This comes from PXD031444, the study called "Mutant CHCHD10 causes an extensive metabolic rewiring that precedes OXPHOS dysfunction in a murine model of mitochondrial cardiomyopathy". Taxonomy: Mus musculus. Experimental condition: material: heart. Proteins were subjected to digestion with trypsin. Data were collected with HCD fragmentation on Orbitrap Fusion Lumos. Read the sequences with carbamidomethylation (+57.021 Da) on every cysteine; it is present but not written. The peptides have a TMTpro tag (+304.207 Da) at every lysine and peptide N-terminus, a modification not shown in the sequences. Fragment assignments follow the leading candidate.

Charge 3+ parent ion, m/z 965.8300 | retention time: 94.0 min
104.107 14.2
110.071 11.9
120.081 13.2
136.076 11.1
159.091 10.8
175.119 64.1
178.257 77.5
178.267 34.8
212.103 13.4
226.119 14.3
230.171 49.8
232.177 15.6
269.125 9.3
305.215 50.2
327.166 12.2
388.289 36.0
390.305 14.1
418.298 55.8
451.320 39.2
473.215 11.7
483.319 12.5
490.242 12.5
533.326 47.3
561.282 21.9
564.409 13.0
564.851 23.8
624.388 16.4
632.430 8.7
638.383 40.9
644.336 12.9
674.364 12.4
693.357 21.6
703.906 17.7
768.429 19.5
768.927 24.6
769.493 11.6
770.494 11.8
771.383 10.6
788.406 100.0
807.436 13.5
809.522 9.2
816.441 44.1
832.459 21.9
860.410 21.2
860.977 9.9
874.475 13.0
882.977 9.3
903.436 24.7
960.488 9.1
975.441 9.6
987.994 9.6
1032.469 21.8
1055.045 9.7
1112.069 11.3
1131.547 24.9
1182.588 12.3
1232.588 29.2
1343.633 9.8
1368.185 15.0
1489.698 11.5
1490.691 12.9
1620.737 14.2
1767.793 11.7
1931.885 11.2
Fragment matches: 120.081 immonium F | 136.076 immonium Y | 159.091 immonium W | 175.119 y1 | 305.215 cleaved tag | 390.305 a1 | 418.298 b1 | 473.215 y3-NH3 | 483.319 b3 2+ | 490.242 y3 | 533.326 b2 | 561.282 y4 | 564.851 b4 2+ | 638.383 b5 2+ | 674.364 y5 | 703.906 b6 2+ | 768.429 b7 2+ | 768.927 b7 2+ iso1 | 771.383 y6-NH3 | 788.406 y6 | 832.459 b8 2+ | 874.475 b9-NH3 2+ | 882.977 b9 2+ | 903.436 y7 | 1032.469 y8 | 1131.547 y9 | 1232.588 y10 | 1343.633 y11-NH3 | 1489.698 y12 | 1490.691 y12 iso1 | 1620.737 y13 | 1767.793 y14
Peptide call: LDKYFMEQTVEDNLAWER
Conf.: 0.90
Other candidates: none
Mods: only the fixed ones
Elemental formula: C118[13C]14H201N27[15N]4O39S
Calculated mass: 2894.4770 Da
Matched intensity: 56%
Protein: Myomesin 2 (Myom2, Q14BI5)
Residues whose order the peaks leave open: W16-E17